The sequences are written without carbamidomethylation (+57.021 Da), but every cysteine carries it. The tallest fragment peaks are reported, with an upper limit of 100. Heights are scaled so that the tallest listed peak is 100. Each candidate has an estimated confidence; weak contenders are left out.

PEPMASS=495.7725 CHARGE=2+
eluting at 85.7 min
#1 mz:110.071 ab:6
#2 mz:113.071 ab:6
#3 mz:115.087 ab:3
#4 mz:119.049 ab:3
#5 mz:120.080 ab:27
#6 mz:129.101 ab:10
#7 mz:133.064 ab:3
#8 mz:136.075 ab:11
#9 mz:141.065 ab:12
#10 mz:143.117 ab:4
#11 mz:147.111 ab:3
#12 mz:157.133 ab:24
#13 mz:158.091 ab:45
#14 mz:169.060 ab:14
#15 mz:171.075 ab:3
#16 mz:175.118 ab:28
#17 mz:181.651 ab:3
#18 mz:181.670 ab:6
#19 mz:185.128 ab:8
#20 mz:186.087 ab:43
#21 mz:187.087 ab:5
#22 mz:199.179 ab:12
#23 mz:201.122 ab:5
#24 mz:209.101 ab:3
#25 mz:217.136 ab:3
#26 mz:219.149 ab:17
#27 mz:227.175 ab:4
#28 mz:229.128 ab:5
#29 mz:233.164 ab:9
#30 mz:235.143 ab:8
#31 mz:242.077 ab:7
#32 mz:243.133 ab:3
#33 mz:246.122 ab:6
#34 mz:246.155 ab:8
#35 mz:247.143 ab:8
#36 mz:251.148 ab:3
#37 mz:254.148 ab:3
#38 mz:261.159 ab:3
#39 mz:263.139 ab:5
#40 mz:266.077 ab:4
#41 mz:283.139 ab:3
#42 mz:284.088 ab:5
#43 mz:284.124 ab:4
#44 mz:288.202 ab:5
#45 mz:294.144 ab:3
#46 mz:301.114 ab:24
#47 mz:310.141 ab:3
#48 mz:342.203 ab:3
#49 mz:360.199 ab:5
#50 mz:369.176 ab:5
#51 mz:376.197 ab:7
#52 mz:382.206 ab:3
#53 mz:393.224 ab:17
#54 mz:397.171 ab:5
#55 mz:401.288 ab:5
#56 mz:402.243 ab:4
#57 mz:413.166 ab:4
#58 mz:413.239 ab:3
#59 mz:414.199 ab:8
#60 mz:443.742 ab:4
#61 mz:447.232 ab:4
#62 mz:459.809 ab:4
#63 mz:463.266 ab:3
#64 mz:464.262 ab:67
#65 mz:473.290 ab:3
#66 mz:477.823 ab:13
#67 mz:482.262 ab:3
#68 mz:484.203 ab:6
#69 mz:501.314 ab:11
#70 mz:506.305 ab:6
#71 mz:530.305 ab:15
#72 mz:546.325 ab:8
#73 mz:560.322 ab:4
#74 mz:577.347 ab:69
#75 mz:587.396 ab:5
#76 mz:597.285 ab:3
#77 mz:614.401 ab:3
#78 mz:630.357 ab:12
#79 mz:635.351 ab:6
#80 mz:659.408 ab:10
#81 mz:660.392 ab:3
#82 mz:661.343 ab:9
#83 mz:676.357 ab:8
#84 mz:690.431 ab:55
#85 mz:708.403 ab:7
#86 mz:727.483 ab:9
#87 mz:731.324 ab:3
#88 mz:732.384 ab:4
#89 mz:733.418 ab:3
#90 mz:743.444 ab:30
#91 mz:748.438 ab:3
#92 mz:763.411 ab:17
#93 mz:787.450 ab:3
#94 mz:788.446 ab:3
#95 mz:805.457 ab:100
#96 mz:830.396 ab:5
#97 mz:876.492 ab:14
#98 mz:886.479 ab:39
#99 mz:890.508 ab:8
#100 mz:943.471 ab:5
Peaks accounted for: y1 +R (175.118), y2 +A (246.155), y3 +F (393.224), y4 +A (464.262), y5 +L (577.347), y6 +L (690.431), y7 +D (805.457), y8 +A (876.492), b2 +NA (186.087), b3 +D (301.114), b4 +L (414.199), y2-NH3 (229.128), y3-NH3 (376.197), y4-NH3 (447.232), y5-NH3 (560.322), y7-H2O (787.450), b2-NH3 (169.060), b3-NH3 (284.088), b4-NH3 (397.171), a2 (158.091), int. LA-CO (157.133), int. LA (185.128), int. LL-CO (199.179), int. LL (227.175), int. DLL (342.203), int. ADLL (413.239), imm. F (120.080)
Possible identities:
  NADLLAFAR: 0.99
Error: +1.0 ppm
Matched intensity: 56%
Bonds covered: 8 of 8
Protein match: Glycogen operon protein GlgX homolog (glgX, P9WQ25)
Protein positions: 573-581
Species: Mycobacterium tuberculosis
Order not fixed by the main ion series: none
Likely interfering peptide: GVPADEALAMGLANR, charge 3, m/z 495.59; its peaks: b3 (254.148), y3 (360.199), y5 (530.305), y6 (661.343), y7 (732.384)

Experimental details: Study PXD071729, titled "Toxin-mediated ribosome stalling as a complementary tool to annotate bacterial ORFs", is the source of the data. The sample comes from Mycobacterium tuberculosis H37Rv. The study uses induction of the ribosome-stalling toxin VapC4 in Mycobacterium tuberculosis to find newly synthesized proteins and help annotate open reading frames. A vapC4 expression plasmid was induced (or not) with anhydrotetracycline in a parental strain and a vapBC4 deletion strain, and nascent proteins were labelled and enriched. The protease here was trypsin. The instrument used was Orbitrap Eclipse.